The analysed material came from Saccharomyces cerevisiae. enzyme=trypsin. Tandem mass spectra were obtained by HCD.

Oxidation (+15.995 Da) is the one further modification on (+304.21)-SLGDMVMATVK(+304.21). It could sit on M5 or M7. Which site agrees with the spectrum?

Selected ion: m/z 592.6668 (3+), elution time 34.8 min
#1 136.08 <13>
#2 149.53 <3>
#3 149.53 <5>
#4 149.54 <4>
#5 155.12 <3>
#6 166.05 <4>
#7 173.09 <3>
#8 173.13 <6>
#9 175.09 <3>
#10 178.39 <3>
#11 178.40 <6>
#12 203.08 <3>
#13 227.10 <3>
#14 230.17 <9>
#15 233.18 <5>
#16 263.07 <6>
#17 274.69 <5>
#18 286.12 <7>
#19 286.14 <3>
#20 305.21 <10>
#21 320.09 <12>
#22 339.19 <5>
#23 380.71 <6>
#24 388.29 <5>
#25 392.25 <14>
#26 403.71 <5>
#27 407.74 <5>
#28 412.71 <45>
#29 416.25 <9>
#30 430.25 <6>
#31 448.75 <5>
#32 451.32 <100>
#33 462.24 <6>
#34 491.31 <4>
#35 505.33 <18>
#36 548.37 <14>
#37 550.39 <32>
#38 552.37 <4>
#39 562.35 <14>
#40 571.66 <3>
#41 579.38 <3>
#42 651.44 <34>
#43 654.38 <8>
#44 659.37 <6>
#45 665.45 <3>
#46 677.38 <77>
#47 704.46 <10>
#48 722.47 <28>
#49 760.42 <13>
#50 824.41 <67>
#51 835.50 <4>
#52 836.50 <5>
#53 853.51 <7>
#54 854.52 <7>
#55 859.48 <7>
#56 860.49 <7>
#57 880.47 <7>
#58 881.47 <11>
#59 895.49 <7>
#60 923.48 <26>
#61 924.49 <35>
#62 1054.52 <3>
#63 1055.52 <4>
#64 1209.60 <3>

M5 bears the modification, and the peptide is (+304.21)-SLGDM(+15.99)VMATVK(+304.21). M5, not M7, is consistent with b5 at 824.41, y5 at 853.51 and b6 at 923.48.

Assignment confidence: near certain
Fragment ions: int(AT) at 173.09, int(MA-CO) at 175.09, int(MA) at 203.08, int(DM(+15.99)) at 263.07, int(LGD) at 286.14, cleaved tag at 305.21, int(GDM(+15.99)) at 320.09, b1 at 392.25, y1 at 451.32, b2 at 505.33, y2 at 550.39, b3 at 562.35, y3 at 651.44, b4-H2O at 659.37, b4 at 677.38, y4-H2O at 704.46, y4 at 722.47, b5-CH4SO at 760.42, b5 at 824.41, y5-H2O at 835.50, y5 at 853.51, b6-CH4SO at 859.48, b6-CH4SO isotope at 860.49, a6 at 895.49, b6 at 923.48, b7 at 1054.52